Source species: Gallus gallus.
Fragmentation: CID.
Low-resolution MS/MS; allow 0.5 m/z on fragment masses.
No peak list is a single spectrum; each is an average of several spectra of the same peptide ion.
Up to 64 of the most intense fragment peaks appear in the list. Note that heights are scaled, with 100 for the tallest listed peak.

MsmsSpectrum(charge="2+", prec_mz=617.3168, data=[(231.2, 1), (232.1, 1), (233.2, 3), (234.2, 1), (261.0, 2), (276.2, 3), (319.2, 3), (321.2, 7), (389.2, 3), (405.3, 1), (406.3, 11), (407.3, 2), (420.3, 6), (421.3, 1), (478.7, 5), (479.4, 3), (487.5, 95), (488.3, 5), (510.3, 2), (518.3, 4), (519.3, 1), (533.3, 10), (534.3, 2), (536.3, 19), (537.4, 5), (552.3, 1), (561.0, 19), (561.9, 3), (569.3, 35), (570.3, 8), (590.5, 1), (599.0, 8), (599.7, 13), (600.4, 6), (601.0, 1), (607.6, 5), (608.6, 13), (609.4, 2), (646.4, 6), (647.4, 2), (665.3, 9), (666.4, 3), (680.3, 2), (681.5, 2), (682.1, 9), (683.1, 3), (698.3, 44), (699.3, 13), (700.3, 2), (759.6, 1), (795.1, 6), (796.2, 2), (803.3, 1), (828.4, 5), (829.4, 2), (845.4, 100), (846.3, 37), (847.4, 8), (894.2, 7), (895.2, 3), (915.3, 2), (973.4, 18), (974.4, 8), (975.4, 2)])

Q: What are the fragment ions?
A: y2+ +GR at 232.1; y3+ +S at 319.2; y4+ +S at 406.3; y5+ +Y at 569.3; y6+ +E at 698.3; y7+ +F at 845.4; y8+ +K at 973.4; y8++ at 487.5; y9++ +F at 561.0; b4+ at 536.3; b5+ +E at 665.3; b6+ +Y at 828.4; y6-H2O+ at 680.3; b4-H2O+ at 518.3; a2+ at 233.2; precursor-H2O++ at 608.6; y4+ isotope at 407.3; b4+ isotope at 537.4; y5+ isotope at 570.3; b5+ isotope at 666.4; y6+ isotope at 699.3; b6+ isotope at 829.4; y7+ isotope at 846.3; y8+ isotope at 974.4

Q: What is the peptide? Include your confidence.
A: LFKFEYSSGR
Estimated probability: 99%

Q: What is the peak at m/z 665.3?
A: What appears at m/z 665.3 is b5+, namely the first 5 residues (LFKFE), charge 1+.